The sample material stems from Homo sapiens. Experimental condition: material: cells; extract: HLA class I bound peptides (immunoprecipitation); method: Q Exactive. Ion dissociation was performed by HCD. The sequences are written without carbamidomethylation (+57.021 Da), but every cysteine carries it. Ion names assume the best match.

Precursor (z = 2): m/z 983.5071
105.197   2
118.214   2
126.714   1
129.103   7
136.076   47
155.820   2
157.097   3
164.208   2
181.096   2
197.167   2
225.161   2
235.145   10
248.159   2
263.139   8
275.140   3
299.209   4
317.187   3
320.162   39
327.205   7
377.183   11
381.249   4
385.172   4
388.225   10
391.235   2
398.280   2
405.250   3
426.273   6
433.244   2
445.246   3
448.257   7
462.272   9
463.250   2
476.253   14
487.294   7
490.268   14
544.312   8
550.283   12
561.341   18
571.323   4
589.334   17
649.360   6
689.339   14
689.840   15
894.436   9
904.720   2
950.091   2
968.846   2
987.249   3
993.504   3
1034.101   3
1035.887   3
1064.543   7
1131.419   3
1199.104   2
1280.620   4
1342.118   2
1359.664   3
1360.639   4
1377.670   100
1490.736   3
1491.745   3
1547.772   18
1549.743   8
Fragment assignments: 248.159 [y2 +TK], 463.250 [y4 +SQ], 550.283 [y5 +S], 649.360 [y6 +V], 894.436 [y8 +NM], 993.504 [y9 +V], 1064.543 [y10 +A], 1280.620 [y12 +SE], 1377.670 [y13 +P], 689.339 [y13^2+], 1547.772 [y15 +GL], 157.097 [b2 +GV], 320.162 [b3 +Y], 476.253 [b5 +VG], 589.334 [b6 +L], 445.246 [y4-H2O], 1359.664 [y13-H2O], 1360.639 [y13-NH3], 571.323 [b6-H2O], 129.103 [a2], 448.257 [a5], 561.341 [a6], 235.145 [internal-VY-CO], 263.139 [internal-VY], 385.172 [internal-PSEA], 433.244 [internal-YVGL], 136.076 [Imm-Y], 689.840 [y13^2+ 13C]
Candidates, best first:
  GVYVGLPSEAVNMVSSQTK - 99%
Error: +6.1 ppm | Source protein: Overexpressed in colon carcinoma 1 protein (OCC1, Q8TAD7) | Position in protein: 40-58 | Order taken from the database: G1-V2, S8-E9, N12-M13, S16-Q17, T18-K19